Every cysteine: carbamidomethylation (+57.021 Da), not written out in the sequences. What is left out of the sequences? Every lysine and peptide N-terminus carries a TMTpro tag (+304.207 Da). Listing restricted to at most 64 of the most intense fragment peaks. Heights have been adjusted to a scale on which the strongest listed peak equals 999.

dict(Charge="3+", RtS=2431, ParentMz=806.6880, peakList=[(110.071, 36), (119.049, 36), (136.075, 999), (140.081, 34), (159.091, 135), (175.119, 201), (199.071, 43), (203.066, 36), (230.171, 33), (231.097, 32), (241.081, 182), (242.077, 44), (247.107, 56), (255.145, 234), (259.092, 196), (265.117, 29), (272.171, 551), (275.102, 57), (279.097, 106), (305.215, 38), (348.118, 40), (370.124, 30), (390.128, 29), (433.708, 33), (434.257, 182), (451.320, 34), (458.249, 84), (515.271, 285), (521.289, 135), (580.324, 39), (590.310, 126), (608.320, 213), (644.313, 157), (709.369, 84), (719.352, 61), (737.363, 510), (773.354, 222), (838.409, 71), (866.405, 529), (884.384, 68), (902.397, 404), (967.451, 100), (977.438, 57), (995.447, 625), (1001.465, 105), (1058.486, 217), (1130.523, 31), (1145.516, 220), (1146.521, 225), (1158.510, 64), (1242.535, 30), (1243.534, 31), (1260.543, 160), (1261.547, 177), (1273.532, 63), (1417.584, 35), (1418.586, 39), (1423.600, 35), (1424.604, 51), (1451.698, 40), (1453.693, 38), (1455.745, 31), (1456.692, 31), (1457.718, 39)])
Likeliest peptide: ESSEEEYDSGVEEEGWPR [0.99]
Modifications: only the fixed ones
Molecular formula: C96[13C]7H149N23[15N]2O42
Theoretical neutral mass: 2417.0467 Da
Precursor error: -1.9 ppm
Share of listed intensity explained: 92%
Bond coverage: 17 of 17
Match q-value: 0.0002
Source protein: ATP-dependent clpX-like chaperone, mitochondrial (CLPX, O76031)
Position in protein: 609-626
Organism: Homo sapiens
Ions assigned:
y(1) +R: 175.119
y(2) +P: 272.171
y(3) +W: 458.249
y(4) +G: 515.271
y(5) +E: 644.313
y(6) +E: 773.354
y(7) +E: 902.397
y(8) +V: 1001.465
y(9) +G: 1058.486
y(10) +S: 1145.516
y(11) +D: 1260.543
y(12) +Y: 1423.600
b(1) +E: 434.257
b(2) +S: 521.289
b(3) +S: 608.320
b(4) +E: 737.363
b(5) +E: 866.405
b(6) +E: 995.447
b(7) +Y: 1158.510
b(8) +D: 1273.532
b(10) +SG: 1417.584
y(2)-NH3: 255.145
y(7)-H2O: 884.384
y(11)-H2O: 1242.535
b(3)-H2O: 590.310
b(4)-H2O: 719.352
b(6)-H2O: 977.438
a(3): 580.324
a(4): 709.369
a(5): 838.409
a(6): 967.451
internal-DS: 203.066
internal-EE-CO: 231.097
internal-EE-H2O: 241.081
internal-EE: 259.092
internal-YD: 279.097
imm Y: 136.075
imm W: 159.091
intact tag: 305.215
y(10) M+1: 1146.521
y(11)-H2O M+1: 1243.534
y(11) M+1: 1261.547
b(10) M+1: 1418.586
y(12) M+1: 1424.604

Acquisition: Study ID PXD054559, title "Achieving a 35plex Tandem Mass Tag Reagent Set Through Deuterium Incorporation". Organism: Homo sapiens. Sample conditions: material: cells. The digest was prepared with trypsin. Fragmented using HCD.